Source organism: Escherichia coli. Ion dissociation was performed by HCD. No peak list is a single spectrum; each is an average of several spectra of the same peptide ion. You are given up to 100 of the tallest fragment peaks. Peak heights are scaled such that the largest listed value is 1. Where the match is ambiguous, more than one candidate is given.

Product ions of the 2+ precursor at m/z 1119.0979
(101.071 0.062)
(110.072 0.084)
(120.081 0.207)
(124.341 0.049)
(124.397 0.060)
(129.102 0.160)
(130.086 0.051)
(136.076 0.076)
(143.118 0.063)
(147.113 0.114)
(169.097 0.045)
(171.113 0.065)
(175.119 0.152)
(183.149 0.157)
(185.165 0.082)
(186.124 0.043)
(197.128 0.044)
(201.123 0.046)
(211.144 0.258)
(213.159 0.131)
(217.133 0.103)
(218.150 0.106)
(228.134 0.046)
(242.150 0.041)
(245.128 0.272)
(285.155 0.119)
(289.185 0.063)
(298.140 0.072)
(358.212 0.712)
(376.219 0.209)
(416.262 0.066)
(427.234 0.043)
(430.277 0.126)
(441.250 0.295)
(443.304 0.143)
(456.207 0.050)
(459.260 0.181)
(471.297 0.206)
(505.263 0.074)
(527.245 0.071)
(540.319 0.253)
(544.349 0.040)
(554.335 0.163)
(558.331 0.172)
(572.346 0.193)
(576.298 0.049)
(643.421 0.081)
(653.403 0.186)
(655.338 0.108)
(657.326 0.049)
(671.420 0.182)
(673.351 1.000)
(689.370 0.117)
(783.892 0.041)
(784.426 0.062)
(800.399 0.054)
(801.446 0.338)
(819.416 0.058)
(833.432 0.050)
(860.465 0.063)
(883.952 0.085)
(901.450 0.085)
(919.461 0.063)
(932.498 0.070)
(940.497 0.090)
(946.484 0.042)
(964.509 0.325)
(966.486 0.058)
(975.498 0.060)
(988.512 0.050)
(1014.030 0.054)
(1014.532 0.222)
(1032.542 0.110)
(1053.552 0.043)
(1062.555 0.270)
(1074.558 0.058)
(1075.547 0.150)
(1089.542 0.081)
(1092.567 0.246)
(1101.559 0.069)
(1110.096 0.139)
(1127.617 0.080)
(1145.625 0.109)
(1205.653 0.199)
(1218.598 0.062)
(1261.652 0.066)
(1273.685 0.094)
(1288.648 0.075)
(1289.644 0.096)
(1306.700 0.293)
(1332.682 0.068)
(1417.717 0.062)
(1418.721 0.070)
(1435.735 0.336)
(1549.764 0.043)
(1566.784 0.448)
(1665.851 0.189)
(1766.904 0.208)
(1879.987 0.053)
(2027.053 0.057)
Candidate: IPFLTVMETLQYKPAESAAK
Match confidence: firm
Intensity explained: 75%
Cleavages seen: 19 of 19
Residues whose order the peaks leave open: none
Fragment annotation:
- immonium Q, 101.071
- immonium F, 120.081
- y1-H2O, 129.102
- y1-NH3, 130.086
- immonium Y, 136.076
- y1, 147.113
- internal PA, 169.097
- a2, 183.149
- y2-NH3, 201.123
- b2, 211.144
- internal PF-CO, 217.133
- y2, 218.150
- internal LQ, 242.150
- internal PF, 245.128
- y3, 289.185
- internal PAE, 298.140
- b3, 358.212
- y4, 376.219
- a4, 443.304
- internal PAESA, 456.207
- internal PFLT, 459.260
- b4, 471.297
- y5, 505.263
- internal PAESAA, 527.245
- a5, 544.349
- b5-H2O, 554.335
- internal PFLTV, 558.331
- b5, 572.346
- y6, 576.298
- b6-H2O, 653.403
- y7-H2O, 655.338
- y7, 673.351
- internal PFLTVM, 689.370
- y14²⁺, 783.892
- y8, 801.446
- y15²⁺, 833.432
- y16²⁺, 883.952
- y17²⁺, 940.497
- y9, 964.509
- b17-NH3²⁺, 966.486
- y18²⁺, 1014.030
- b9-H2O, 1014.532
- b9, 1032.542
- y19-H2O²⁺, 1053.552
- y19²⁺, 1062.555
- y10-H2O, 1074.558
- y10-NH3, 1075.547
- y10, 1092.567
- precursor-H2O²⁺, 1110.096
- b10-H2O, 1127.617
- b10, 1145.625
- y11, 1205.653
- b11, 1273.685
- y12, 1306.700
- y13, 1435.735
- y14-NH3, 1549.764
- y14, 1566.784
- y15, 1665.851
- y16, 1766.904
- y17, 1879.987
- y18, 2027.053